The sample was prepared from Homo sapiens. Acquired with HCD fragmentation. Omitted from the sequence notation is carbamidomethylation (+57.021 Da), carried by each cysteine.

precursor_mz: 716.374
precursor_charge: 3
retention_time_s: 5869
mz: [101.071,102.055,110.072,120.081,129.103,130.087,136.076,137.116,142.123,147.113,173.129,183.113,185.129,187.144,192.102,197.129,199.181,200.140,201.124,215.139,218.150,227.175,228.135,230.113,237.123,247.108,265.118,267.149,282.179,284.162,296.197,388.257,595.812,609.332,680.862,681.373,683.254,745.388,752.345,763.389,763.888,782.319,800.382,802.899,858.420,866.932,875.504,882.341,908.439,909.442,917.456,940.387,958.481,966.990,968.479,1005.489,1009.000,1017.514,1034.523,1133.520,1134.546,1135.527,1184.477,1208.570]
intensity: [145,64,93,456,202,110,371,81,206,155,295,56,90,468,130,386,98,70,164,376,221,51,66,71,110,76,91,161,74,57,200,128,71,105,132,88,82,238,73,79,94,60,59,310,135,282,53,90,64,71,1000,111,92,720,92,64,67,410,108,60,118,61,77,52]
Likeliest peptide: ITVTQDEGIRPSTTMEGLAK - high, 99%
Modified residues: none; Intensity explained: 61%; Bond coverage: 12 of 19; Protein: 3-ketoacyl-CoA thiolase, peroxisomal (ACAA1, P09110); Protein positions: 240-259; Protein's organism: Homo sapiens; Measured neutral mass: 2146.100 Da; Order not fixed by the main ion series: G8-I9, P11-E16, G17-L18
Fragment ions: 101.071 Imm-Q, 102.055 Imm-E, 129.103 y(1)-H2O, 130.087 y(1)-NH3, 147.113 y(1), 185.129 LA internal, 187.144 a(2), 197.129 b(2)-H2O, 200.140 y(2)-H2O, 201.124 y(2)-NH3, 215.139 b(2), 218.150 y(2), 230.113 TQ internal, 296.197 b(3)-H2O, 388.257 y(4), 595.812 y(11) 2+, 680.862 y(13) 2+, 745.388 y(14) 2+, 802.899 y(15) 2+, 858.420 y(16)-NH3 2+, 866.932 y(16) 2+, 917.456 y(17) 2+, 958.481 y(18)-NH3 2+, 966.990 y(18) 2+, 1009.000 y(19)-NH3 2+, 1017.514 y(19) 2+, 1034.523 y(10)